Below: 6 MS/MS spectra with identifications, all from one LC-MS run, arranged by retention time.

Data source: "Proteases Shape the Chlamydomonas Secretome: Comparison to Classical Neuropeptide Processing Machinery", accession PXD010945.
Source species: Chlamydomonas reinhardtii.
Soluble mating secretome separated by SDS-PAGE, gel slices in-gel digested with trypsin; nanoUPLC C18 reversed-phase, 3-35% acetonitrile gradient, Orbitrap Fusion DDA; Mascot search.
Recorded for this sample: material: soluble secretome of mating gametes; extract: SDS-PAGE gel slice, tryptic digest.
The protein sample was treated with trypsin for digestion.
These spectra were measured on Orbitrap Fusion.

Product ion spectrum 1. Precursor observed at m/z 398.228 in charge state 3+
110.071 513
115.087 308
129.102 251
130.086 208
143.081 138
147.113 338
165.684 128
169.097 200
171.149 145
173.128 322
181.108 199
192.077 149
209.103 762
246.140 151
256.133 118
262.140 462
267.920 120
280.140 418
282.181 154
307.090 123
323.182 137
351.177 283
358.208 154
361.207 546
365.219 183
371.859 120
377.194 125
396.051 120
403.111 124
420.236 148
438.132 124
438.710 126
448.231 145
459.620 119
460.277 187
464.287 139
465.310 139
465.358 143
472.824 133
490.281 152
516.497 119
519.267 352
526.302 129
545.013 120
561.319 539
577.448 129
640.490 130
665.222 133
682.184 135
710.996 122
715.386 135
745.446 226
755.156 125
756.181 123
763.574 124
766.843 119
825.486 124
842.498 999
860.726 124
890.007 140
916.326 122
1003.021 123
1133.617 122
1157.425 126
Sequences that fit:
* AAAHPAITVVDK - confident
Modified residues: none; Share of listed intensity explained: 60%; Measured neutral mass: 1191.662 Da; Order taken from the database: none
Assigned peaks: 842.498 is y8; 209.103 is int. AH; 361.207 is y3; 561.319 is y5; 110.071 is imm H; 262.140 is y2; 280.140 is int. AAH; 519.267 is b6; 147.113 is y1; 115.087 is a2; 351.177 is b4; 129.102 is y1-H2O; 745.446 is y7; 130.086 is y1-NH3; 169.097 is int. PA; 181.108 is y3++; 460.277 is y4; 282.181 is int. PAI; 490.281 is y9++; 420.236 is a5; 448.231 is b5; 143.081 is b2; 323.182 is a4; 715.386 is b8-H2O; 377.194 is int. AAHP

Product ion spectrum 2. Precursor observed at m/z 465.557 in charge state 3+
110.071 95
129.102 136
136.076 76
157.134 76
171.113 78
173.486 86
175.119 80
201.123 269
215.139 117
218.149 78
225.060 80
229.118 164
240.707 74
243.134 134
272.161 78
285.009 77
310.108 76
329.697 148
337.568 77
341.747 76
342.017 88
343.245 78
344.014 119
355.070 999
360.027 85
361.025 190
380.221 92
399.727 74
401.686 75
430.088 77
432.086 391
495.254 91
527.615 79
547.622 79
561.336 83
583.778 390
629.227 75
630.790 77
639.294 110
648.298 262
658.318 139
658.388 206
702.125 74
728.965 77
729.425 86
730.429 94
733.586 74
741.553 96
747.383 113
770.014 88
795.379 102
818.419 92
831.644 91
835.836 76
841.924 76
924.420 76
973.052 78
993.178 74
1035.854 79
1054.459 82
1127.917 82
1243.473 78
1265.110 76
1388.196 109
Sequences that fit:
* VELEEHYYNAK - confident
Modified residues: none; Share of listed intensity explained: 25%; Measured neutral mass: 1393.649 Da; Order taken from the database: L3-E4, Y8-N9, A10-K11
Assigned peaks: 583.778 is y9++; 201.123 is a2; 648.298 is y10++; 229.118 is b2; 658.318 is y5; 129.102 is y1-H2O; 639.294 is y10-H2O++; 795.379 is y6; 110.071 is imm H; 495.254 is y4; 218.149 is y2; 924.420 is y7; 136.076 is imm Y

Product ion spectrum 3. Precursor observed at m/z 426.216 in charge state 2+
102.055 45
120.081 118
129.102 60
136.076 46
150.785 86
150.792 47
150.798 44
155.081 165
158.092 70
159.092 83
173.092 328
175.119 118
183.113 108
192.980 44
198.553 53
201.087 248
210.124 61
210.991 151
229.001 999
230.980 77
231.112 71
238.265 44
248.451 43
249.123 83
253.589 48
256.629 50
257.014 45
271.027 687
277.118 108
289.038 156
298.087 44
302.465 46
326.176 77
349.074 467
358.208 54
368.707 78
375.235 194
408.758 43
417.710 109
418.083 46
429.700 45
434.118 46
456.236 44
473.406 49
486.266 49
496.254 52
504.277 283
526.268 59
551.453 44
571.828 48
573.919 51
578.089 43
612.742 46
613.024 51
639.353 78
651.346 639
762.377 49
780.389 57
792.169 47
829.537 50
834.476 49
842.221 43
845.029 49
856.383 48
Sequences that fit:
* AEFESLR - confident
Modified residues: none; Share of listed intensity explained: 31%; Measured neutral mass: 850.417 Da; Order taken from the database: S5-L6
Assigned peaks: 651.346 is y5; 173.092 is a2; 504.277 is y4; 201.087 is b2; 375.235 is y3; 175.119 is y1; 120.081 is imm F; 326.176 is y5++; 158.092 is y1-NH3; 780.389 is y6; 358.208 is y3-NH3; 486.266 is y4-H2O; 762.377 is y6-H2O; 102.055 is imm E

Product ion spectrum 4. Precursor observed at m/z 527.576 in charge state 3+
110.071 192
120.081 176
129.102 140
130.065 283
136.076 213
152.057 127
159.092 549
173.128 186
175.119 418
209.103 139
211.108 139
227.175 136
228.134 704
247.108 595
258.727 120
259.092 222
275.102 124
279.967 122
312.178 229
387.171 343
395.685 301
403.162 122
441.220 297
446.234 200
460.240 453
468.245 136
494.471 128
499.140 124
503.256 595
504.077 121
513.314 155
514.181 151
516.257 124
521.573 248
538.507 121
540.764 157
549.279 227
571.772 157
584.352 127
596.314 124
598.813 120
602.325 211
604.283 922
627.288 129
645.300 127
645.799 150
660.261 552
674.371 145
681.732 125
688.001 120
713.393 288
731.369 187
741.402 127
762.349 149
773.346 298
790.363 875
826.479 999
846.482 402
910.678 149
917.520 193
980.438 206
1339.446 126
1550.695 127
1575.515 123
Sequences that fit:
* QYEEAGIWYEHR - confident
Modified residues: none; Share of listed intensity explained: 39%; Measured neutral mass: 1579.706 Da; Order taken from the database: Q1-Y2, A5-I7
Assigned peaks: 604.283 is y4; 790.363 is y5; 660.261 is b6-H2O; 159.092 is imm W; 175.119 is y1; 387.171 is y5-NH3++; 395.685 is y5++; 773.346 is b7-H2O; 441.220 is y3; 521.573 is precursor-H2O+++; 312.178 is y2; 136.076 is imm Y; 110.071 is imm H; 571.772 is y9-H2O++; 645.799 is y10++ isotope; 645.300 is y10++; 275.102 is b2-NH3; 516.257 is y8++; 403.162 is b3-H2O

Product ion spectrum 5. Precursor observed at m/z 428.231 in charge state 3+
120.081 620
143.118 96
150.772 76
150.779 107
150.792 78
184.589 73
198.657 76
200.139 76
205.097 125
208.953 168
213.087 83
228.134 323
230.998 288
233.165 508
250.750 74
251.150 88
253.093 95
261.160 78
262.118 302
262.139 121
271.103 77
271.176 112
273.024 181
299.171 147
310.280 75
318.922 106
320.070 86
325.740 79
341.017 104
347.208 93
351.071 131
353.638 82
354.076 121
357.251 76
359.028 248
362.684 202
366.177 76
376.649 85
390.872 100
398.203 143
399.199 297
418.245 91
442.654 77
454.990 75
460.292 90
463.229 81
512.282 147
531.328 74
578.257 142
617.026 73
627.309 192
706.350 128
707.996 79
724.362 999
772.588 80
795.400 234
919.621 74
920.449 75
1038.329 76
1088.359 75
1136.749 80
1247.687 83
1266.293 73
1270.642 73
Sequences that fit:
* LFGGLAPDLHDK - confident
Modified residues: none; Share of listed intensity explained: 51%; Measured neutral mass: 1281.671 Da; Order taken from the database: L1-F2, G3-L5, D11-K12
Assigned peaks: 724.362 is y6; 120.081 is imm F; 233.165 is a2; 228.134 is int. GGL; 262.118 is int. FGG; 399.199 is y3; 795.400 is y7; 362.684 is y6++; 627.309 is y5; 299.171 is int. GGLA; 512.282 is y4; 398.203 is y7++; 578.257 is int. PDLHD; 706.350 is y6-H2O; 262.139 is y2; 463.229 is int. PDLH; 261.160 is b2; 366.177 is int. DLH

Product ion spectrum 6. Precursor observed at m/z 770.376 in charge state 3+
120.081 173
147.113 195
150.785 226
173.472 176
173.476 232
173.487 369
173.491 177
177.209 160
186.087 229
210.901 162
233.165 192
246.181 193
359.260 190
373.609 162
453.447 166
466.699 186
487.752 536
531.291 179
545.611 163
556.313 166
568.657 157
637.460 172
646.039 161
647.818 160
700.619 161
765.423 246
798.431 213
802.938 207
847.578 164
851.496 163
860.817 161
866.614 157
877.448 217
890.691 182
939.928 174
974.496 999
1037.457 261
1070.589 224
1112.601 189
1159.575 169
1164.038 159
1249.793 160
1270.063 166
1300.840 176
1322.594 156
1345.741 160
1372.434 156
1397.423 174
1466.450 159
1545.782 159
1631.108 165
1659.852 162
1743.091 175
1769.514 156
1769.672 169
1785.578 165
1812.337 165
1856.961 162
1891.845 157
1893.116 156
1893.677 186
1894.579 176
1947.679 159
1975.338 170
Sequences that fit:
* FIGNVFDDELGQPGTYFYVK - fairly confident
Modified residues: none; Share of listed intensity explained: 26%; Measured neutral mass: 2308.106 Da; Order taken from the database: F1-V5, F6-E9, G11-Q12, G14-Y16, F17-Y18
Assigned peaks: 974.496 is y8; 487.752 is y8++; 1037.457 is b9; 877.448 is y7; 147.113 is y1; 246.181 is y2; 233.165 is a2; 531.291 is b5; 120.081 is imm F; 1159.575 is y10; 556.313 is y4